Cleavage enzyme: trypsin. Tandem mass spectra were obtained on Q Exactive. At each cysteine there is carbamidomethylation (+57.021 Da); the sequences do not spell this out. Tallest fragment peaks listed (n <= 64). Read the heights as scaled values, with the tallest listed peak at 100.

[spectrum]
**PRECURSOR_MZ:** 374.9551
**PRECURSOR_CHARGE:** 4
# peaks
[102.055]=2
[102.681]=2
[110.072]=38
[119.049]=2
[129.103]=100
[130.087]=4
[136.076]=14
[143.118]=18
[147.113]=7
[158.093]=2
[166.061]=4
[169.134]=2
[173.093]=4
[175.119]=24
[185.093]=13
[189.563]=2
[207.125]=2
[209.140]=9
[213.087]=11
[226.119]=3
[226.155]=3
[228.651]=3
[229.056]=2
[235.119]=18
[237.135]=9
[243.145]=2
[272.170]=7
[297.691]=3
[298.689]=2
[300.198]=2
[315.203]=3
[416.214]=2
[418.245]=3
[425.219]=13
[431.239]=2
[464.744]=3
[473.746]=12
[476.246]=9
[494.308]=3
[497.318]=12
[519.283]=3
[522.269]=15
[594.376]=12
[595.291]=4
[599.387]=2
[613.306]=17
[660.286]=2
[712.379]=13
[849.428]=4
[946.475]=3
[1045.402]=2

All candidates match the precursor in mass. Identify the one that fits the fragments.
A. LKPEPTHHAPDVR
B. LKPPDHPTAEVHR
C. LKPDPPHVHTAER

Choice C (LKPDPPHVHTAER). Per candidate, the matched b and y ions number 2 for A, 4 for B and 9 for C.

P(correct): 99%
Marked peaks: 110.072: immonium H, 175.119: y1, 613.306: y5, 522.269: y9++, 425.219: y7++, 712.379: y6, 473.746: y8++, 476.246: y4, 849.428: y7, 595.291: y5-H2O, 464.744: y8-H2O++, 946.475: y8, 158.093: y1-NH3, 431.239: internal PPHV, 416.214: y7-H2O++, 102.055: immonium E